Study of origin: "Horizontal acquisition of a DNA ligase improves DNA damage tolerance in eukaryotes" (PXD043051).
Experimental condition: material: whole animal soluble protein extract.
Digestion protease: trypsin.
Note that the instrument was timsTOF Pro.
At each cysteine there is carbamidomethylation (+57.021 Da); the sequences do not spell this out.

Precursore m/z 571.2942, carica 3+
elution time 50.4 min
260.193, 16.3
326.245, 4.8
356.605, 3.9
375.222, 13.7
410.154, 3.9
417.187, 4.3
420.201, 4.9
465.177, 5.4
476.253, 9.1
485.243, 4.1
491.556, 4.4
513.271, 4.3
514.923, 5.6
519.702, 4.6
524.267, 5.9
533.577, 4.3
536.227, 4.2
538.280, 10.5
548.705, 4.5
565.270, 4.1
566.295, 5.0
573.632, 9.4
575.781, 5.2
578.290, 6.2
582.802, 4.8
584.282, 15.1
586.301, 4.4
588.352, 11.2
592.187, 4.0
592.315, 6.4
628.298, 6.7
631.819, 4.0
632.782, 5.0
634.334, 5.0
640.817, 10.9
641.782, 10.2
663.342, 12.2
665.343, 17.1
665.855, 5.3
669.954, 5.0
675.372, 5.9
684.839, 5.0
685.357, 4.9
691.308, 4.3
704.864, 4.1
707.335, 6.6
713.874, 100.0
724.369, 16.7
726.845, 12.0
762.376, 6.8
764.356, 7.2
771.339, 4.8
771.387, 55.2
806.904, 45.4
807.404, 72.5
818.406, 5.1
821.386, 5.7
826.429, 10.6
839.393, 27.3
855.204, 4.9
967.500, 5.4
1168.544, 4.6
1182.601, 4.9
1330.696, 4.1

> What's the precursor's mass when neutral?
In daltons, 1710.861, from (m/z − 1.00728) × 3.

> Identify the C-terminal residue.
Residue: lysine (K).

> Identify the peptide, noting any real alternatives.
VADPFSKKDWYDIK
Estimated confidence: near certain

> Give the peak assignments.
m/z 713.874: y11^2
m/z 807.404: y13^2 iso1
m/z 771.387: y12^2
m/z 806.904: y13^2
m/z 839.393: y6
m/z 665.343: y10^2
m/z 724.369: y5
m/z 260.193: y2
m/z 375.222: y3
m/z 726.845: b12^2
m/z 588.352: internal PFSKK
m/z 538.280: y4
m/z 476.253: y11^3
m/z 762.376: y12-H2O^2
m/z 707.335: y5-NH3
m/z 821.386: y6-H2O
m/z 465.177: internal DWY
m/z 967.500: y7
m/z 420.201: y6^2
m/z 1182.601: y9
m/z 582.802: y9-H2O^2
m/z 704.864: y11-H2O^2